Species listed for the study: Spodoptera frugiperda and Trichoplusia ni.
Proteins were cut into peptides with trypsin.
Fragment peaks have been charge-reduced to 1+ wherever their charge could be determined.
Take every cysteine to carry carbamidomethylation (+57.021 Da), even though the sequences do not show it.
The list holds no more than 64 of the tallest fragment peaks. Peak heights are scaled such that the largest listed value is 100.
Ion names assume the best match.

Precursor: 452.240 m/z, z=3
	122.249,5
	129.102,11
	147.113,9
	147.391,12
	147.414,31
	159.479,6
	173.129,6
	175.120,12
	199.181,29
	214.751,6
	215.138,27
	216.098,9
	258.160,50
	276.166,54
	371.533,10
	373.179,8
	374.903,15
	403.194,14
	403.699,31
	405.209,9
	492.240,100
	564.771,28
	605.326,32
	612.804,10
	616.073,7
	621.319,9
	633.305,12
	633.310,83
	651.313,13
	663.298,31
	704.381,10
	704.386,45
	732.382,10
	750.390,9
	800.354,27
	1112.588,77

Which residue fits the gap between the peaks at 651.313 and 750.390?
Delta = 99.077; match: valine (V) (residue mass 99.068).

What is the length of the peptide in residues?
11 residues long.

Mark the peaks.
y1 +R: 175.120
y2 +T: 276.166
y3 +E: 405.209
y4 +S: 492.240
y5 +I: 605.326
y6 +V: 704.386
y9 +HRD: 1112.588
y9(3+): 371.533
b5: 651.313
b6 +V: 750.390
y2-H2O: 258.160
b5-H2O: 633.310
b6-H2O: 732.382
a2: 215.138

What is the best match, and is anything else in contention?
ELHRDVISETR (confident)